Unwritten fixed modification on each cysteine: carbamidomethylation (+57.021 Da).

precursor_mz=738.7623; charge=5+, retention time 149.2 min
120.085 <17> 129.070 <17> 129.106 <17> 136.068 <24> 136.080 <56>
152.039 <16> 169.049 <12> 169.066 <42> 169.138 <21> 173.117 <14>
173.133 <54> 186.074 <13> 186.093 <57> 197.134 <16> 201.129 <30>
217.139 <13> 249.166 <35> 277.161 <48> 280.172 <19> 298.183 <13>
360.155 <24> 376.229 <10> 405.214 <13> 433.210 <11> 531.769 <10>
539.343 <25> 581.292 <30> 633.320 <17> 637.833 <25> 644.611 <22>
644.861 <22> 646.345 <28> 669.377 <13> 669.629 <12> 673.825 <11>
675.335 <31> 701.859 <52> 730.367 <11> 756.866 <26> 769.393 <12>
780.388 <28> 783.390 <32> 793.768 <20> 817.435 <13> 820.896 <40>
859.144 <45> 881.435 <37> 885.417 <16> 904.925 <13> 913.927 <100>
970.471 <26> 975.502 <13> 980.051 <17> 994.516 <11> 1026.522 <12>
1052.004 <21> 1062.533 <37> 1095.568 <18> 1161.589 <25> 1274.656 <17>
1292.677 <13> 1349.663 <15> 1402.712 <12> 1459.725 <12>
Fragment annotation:
539.34,y4
817.44,y6
975.50,y8
1062.53,y9
531.77,y9++
1349.66,y12
675.34,y12++
756.87,y13++
820.90,y15++
885.42,y16++
913.93,y17++
970.47,y18++
1052.00,y19++
673.83,b12++
1459.73,b13
730.37,b13++
904.93,y17-H2O++
360.16,int PFD
405.21,int LQY
Interpretation: GQPFDVGPRYTQLQYIGEGAYGMVSSAYDHVRK [probable, 90%]
Monoisotopic mass: 3688.7733 Da
Precursor error: +0.5 ppm
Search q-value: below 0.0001
Organism: Homo sapiens
Observed mass: 3688.775 Da

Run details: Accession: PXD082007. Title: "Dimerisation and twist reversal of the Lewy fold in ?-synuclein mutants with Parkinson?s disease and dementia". The sample material stems from Homo sapiens. The sample: material: brain; extract: sarkosyl-insoluble fraction; clinical group: Parkinson's disease; method: label-free LC-MS/MS, Q Exactive Plus. Proteins were subjected to digestion with trypsin. MS2 fragmentation method: HCD.